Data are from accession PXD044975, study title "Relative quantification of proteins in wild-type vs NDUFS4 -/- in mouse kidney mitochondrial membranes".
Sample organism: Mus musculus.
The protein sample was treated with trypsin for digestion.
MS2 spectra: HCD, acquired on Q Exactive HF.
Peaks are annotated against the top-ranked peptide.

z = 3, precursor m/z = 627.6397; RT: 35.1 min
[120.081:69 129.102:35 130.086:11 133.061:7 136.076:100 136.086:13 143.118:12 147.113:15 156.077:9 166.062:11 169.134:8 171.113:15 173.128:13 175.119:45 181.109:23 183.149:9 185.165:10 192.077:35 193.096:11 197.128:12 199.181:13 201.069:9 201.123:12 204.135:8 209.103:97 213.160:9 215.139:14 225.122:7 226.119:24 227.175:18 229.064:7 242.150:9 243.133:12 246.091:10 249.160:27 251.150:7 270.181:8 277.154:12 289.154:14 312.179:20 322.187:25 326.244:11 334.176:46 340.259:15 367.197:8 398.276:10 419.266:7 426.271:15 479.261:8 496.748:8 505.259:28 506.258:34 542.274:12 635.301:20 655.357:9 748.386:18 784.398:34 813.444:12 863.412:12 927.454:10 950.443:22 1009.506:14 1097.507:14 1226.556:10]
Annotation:
120.081,immonium F
136.076,immonium Y
143.118,int LG-CO
171.113,int LG
175.119,y1+
181.109,a2+
209.103,b2+
215.139,int IE-CO
225.122,y3++
243.133,int IE
249.160,int YI-CO
251.150,int HL
277.154,int YI
312.179,y2+
322.187,b3+
334.176,int LGY
506.258,y4+
542.274,b5+
635.301,y5+
655.357,b6+
748.386,y6+
784.398,b7+
863.412,y7+
950.443,y8+
1097.507,y9+
1226.556,y10+
Potential peptides:
1. AHLGYIEFSDLEGHHR (very strong)
Calculated monoisotopic mass: 1879.8965 Da | Matched intensity: 60% | Source protein: Low-density lipoprotein receptor-related protein 2 (Lrp2, A2ARV4) | Species: Mus musculus | Precursor neutral mass: 1879.897 Da | Peptide ends: one end was not made by the enzyme